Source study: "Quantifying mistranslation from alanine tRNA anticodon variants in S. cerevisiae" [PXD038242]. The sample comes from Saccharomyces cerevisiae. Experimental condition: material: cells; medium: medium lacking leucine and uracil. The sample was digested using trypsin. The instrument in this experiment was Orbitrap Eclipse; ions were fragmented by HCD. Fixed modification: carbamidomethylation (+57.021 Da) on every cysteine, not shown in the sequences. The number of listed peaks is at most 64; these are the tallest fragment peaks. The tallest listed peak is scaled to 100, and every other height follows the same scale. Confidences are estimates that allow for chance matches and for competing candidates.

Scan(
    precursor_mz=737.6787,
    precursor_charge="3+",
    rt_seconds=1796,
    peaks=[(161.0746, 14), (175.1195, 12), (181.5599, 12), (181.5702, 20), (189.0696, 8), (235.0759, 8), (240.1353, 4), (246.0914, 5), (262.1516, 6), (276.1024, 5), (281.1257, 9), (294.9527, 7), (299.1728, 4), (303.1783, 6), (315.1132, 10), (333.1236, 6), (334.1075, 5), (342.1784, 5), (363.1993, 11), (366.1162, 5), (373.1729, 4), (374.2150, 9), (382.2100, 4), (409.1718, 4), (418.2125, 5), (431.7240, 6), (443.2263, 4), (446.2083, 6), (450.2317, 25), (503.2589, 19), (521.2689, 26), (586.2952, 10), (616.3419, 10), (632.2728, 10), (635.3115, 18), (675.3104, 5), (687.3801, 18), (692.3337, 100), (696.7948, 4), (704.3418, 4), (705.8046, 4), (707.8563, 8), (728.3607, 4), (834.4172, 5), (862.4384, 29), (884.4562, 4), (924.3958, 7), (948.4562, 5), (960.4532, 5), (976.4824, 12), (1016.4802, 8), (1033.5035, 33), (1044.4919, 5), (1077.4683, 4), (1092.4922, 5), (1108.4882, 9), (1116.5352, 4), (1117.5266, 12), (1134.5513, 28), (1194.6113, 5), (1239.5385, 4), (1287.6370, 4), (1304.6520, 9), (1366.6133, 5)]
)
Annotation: 175.1195 y1, 262.1516 y2, 363.1993 y3, 450.2317 y4, 521.2689 y5, 635.3115 y6, 692.3337 y7, 862.4384 y8, 431.7240 y8(2+), 976.4824 y9, 1033.5035 y10, 1134.5513 y11, 1304.6520 y12, 189.0696 b2, 246.0914 b3, 333.1236 b4, 446.2083 b5, 632.2728 b7, 1077.4683 b10, 503.2589 y5-H2O, 675.3104 y7-NH3, 1016.4802 y10-NH3, 1116.5352 y11-H2O, 1117.5266 y11-NH3, 1287.6370 y12-NH3, 707.8563 y13-H2O(2+), 315.1132 b4-H2O, 161.0746 a2, 418.2125 a5, 276.1024 int. M[+15.9949]Q, 299.1728 int. QK[+42.0106], 334.1075 int. DAM[+15.9949], 342.1784 int. GNK[+42.0106], 373.1729 int. GSID, 443.2263 int. K[+42.0106]TGN
Best candidate: GMGSIDAM[+15.9949]QK[+42.0106]TGNK[+42.0106]GNASTSR [0.90]
PTMs: oxidation on M8, acetylation on K10 and acetylation on K14
Bond coverage: 17 of 20
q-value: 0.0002
Organism: Saccharomyces cerevisiae